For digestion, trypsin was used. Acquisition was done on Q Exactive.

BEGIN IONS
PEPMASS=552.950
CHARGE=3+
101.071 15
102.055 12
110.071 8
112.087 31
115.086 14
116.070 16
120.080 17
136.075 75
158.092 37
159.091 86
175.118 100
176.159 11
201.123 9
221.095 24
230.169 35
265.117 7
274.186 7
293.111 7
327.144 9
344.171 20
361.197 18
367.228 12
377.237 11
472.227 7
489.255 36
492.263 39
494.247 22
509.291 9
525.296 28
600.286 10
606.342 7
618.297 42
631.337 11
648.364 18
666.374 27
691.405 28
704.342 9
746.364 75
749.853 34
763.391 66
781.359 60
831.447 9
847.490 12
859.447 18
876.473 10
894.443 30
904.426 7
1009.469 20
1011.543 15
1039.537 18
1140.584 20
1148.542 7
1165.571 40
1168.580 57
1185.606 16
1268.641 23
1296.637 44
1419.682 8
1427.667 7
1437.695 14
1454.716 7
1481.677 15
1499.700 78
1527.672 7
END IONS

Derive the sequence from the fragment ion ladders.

Neutral precursor mass: 1655.828 Da, from m/z 552.950 at charge 3+.

Stepping through the y ions from the C-terminus, beginning from water plus a proton (19.018):
y1 175.118: +156.100 = R
y2 361.197: +186.079 = W
y3 489.255: +128.058 = Q
y4 618.297: +129.042 = E
y5 781.359: +163.062 = Y
y6 894.443: +113.084 = L/I
y7 1009.469: +115.026 = D
y8 1165.571: +156.102 = R
From: last y ion; to: whole peptide (MH+); difference: 491.26 = a gap that may be D + F, after taking off the terminal +229.16 (this step gives no order)

b series, N-terminal residue first, counted from a proton (1.007):
b1 377.237: +376.230 = F with the terminal +229.16
b2 492.263: +115.026 = D
b3 648.364: +156.101 = R
b4 763.391: +115.027 = D
b5 876.473: +113.082 = L/I
b6 1039.537: +163.064 = Y
b7 1168.580: +129.043 = E
b8 1296.637: +128.057 = Q
From the last b ion to the whole peptide (MH+, less water): 342.19 = a gap that may be R + W (this step gives no order)

[+229.1629]-FDRDIYEQWR matches; calculated mass 1655.826 Da. Telling L from I takes more than these masses.

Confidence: near certain
Peaks accounted for: 101.071 (imm Q), 102.055 (imm E), 112.087 (imm R-17), 120.080 (imm F), 136.075 (imm Y), 158.092 (y1-17), 159.091 (imm W), 175.118 (y1), 230.169 (cleaved tag), 265.117 (internal YE-28), 293.111 (internal YE), 344.171 (y2-17), 361.197 (y2), 377.237 (b1), 472.227 (y3-17), 489.255 (y3), 492.263 (b2), 600.286 (y4-18), 618.297 (y4), 631.337 (b3-17), 648.364 (b3), 746.364 (b4-17), 763.391 (b4), 781.359 (y5), 859.447 (b5-17), 876.473 (b5), 894.443 (y6), 1009.469 (y7), 1011.543 (a6), 1039.537 (b6), 1140.584 (a7), 1148.542 (y8-17), 1165.571 (y8), 1168.580 (b7), 1268.641 (a8), 1296.637 (b8)